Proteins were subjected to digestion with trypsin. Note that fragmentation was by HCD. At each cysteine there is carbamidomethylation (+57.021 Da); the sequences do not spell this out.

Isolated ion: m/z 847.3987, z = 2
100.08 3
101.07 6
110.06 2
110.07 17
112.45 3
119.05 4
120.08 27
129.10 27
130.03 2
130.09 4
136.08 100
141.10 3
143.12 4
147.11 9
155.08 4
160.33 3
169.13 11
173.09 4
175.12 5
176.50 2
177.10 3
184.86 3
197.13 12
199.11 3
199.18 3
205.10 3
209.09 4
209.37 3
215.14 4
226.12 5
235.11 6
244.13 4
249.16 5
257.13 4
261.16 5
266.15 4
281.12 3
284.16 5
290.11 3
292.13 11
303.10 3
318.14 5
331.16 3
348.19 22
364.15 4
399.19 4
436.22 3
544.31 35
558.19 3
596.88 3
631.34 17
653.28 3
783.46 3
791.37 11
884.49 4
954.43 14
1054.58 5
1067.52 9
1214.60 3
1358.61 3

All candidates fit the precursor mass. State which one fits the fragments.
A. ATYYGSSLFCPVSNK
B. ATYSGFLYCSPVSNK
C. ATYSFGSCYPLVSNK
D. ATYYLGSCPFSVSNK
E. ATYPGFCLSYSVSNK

B

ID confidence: confident, 99%
Peak identities:
immonium F 120.08
y1-H2O 129.10
y1-NH3 130.09
immonium Y 136.08
y1 147.11
b2-H2O 155.08
PV-CO internal 169.13
b2 173.09
GF-CO internal 177.10
PV internal 197.13
GF internal 205.10
y2-NH3 244.13
y2 261.16
SPV-H2O internal 266.15
SPV internal 284.16
SGF internal 292.13
b3-H2O 318.14
y3-NH3 331.16
y3 348.19
y5 544.31
y6 631.34
y7 791.37
y8 954.43
y9 1067.52
y10 1214.60